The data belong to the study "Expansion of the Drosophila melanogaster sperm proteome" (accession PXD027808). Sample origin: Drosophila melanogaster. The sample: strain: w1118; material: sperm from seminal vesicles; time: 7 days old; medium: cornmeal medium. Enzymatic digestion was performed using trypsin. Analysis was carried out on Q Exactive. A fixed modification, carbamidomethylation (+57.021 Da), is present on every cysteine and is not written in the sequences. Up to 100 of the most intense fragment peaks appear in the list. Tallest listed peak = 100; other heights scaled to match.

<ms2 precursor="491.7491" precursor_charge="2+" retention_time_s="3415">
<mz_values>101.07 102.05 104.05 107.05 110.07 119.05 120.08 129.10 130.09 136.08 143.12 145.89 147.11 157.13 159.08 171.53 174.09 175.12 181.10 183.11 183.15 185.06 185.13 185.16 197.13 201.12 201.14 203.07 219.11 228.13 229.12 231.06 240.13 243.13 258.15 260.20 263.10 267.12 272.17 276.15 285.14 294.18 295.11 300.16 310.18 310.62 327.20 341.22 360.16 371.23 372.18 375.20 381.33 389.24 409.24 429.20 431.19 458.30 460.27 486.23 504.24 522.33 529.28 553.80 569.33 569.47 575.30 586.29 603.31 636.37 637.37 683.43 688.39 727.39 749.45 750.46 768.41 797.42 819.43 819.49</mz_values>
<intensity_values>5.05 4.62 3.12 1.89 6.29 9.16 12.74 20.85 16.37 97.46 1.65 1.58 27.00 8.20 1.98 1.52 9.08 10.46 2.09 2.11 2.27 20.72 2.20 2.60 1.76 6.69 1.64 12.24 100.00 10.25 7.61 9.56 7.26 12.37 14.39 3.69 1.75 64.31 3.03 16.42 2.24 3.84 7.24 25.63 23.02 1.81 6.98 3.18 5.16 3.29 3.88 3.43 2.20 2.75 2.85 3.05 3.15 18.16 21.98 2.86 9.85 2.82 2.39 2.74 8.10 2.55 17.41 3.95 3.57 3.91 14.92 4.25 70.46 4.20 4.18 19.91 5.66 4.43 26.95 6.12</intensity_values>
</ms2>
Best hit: YMLDAIEK, near certain, 99%
Modified residues: none | Cleavages seen: 7 of 7 | Protein match: Cilia- and flagella-associated protein 43 (Dmel\CG17687, Q9VU57) | Position in protein: 1427-1434 | Taxon: Drosophila melanogaster | Precursor neutral mass: 981.484 Da
Labelled peaks: immonium E (102.05), immonium M (104.05), y1-18 (129.10), y1-17 (130.09), immonium Y (136.08), y1 (147.11), internal AI-28 (157.13), internal AI (185.13), internal LD-28 (201.12), internal LD (229.12), internal IE (243.13), y2-18 (258.15), a2 (267.12), y2 (276.15), b2 (295.11), internal LDA (300.16), internal MLD (360.16), y3-18 (371.23), y3 (389.24), internal DAIE (429.20), internal MLDA (431.19), y4 (460.27), y5 (575.30), y6 (688.39), y7 (819.43)
Another precursor seems to contribute: DDLNLVYK [z=2] - b2 (231.06), y2 (310.18), y3 (409.24), y4 (522.33), y5 (636.37), y6 (749.45)